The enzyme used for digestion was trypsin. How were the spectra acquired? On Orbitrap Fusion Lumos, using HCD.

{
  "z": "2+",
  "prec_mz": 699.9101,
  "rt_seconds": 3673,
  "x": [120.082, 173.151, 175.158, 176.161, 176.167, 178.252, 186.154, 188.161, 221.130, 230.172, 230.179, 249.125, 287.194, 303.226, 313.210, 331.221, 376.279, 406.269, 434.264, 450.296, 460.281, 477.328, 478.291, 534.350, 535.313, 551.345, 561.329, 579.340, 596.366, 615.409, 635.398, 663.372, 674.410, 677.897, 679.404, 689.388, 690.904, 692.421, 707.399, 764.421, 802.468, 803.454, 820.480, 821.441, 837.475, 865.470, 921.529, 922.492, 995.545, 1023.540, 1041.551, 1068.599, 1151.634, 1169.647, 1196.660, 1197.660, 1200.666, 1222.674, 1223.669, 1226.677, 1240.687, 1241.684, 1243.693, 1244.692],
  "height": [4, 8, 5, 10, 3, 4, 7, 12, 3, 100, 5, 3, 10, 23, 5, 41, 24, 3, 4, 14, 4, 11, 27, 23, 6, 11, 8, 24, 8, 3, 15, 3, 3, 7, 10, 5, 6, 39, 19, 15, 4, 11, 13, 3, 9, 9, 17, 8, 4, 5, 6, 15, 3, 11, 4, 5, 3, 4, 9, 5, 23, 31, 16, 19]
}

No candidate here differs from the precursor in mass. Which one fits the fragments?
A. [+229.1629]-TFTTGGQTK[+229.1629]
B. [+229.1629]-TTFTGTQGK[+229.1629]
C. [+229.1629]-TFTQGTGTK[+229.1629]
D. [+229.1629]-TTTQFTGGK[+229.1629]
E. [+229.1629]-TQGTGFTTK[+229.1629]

C

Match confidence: high
Explained peaks:
mz,ion
376.279,y1
477.328,y2
534.350,y3
635.398,y4
692.421,y5
820.480,y6
921.529,y7
1068.599,y8
331.221,b1
478.291,b2
579.340,b3
707.399,b4
764.421,b5
865.470,b6
922.492,b7
1023.540,b8
674.410,y5-H2O
802.468,y6-H2O
803.454,y6-NH3
460.281,b2-H2O
561.329,b3-H2O
689.388,b4-H2O
303.226,a1
450.296,a2
551.345,a3
679.404,a4
837.475,a6
995.545,a8
690.904,parent-H2O²⁺
221.130,int. FT-CO
249.125,int. FT
120.082,imm(F)
230.172,cleaved tag